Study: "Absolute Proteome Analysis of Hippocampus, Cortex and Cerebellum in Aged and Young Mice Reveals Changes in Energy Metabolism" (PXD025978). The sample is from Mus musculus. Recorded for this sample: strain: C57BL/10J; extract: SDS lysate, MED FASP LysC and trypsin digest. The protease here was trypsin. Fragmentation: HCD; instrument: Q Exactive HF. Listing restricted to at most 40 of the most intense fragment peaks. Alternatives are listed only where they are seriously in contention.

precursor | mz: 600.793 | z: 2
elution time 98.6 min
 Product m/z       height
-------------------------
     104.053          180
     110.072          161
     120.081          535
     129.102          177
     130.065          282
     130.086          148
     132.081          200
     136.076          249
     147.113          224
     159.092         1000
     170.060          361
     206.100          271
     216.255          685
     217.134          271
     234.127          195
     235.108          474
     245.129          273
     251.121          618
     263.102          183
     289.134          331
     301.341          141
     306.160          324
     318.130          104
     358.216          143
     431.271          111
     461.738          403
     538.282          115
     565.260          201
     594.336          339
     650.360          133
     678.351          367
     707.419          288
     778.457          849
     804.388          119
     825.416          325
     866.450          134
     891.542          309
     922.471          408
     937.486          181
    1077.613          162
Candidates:
* MFPFIMEGTK, probability 0.99
Chemical formula: C56H85N11O14S2; Bonds covered: 5 of 9; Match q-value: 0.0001; Protein: Cytoskeleton-associated protein 5 (Ckap5, A2AGT5); Location: 1325-1334; Neutral mass: 1199.571 Da; Stretches of unproven order: M1-F2, M6-T9
Peak labels: 147.113 y1+, 565.260 y5+, 678.351 y6+, 825.416 y7+, 922.471 y8+, 461.738 y8++, 129.102 y1-H2O+, 130.086 y1-NH3+, 251.121 a2+, 104.053 Imm-M, 120.081 Imm-F
Probably mixed in: WFATTDWIAIYQRK (3+), giving 431.271 y3+, 594.336 y4+, 707.419 y5+, 778.457 y6+, 891.542 y7+, 1077.613 y8+